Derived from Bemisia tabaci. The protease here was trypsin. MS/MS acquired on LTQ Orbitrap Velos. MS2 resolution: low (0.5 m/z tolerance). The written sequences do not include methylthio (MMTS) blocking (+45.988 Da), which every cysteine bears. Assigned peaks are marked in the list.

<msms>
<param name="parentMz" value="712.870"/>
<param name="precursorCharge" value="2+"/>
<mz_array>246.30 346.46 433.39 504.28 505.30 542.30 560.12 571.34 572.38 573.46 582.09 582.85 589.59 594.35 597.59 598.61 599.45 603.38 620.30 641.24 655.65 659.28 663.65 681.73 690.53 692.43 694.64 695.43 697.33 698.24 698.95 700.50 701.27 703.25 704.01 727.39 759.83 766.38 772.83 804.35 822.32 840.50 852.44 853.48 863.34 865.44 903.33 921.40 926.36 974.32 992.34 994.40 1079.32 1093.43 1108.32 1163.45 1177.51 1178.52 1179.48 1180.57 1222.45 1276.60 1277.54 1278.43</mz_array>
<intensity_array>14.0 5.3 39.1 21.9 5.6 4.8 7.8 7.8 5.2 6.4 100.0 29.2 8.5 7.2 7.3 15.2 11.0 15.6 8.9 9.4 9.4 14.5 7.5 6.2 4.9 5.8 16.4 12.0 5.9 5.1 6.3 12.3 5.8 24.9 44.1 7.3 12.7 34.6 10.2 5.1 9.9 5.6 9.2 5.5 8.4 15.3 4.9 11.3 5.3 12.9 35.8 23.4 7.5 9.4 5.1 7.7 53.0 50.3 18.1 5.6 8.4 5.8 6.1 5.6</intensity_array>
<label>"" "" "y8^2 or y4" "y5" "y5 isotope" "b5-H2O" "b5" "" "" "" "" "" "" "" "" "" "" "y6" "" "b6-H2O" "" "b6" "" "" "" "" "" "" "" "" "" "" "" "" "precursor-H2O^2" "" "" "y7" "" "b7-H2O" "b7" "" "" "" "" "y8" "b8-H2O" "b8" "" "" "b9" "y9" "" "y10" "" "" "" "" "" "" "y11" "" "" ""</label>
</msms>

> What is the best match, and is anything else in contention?
TTEVEVYVASAQK
Conf.: firm, 99%
Also possible: none

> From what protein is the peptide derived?
histidine--tRNA ligase (BEMITA_LOCUS2075, A0A9P0A1Z4), residues 404 to 416.

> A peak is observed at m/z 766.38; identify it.
m/z 766.38 corresponds to y7, i.e. the last 7 residues (YVASAQK), charge 1+.

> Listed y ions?
y5, y6, y7, y8, y9, y10 and y11.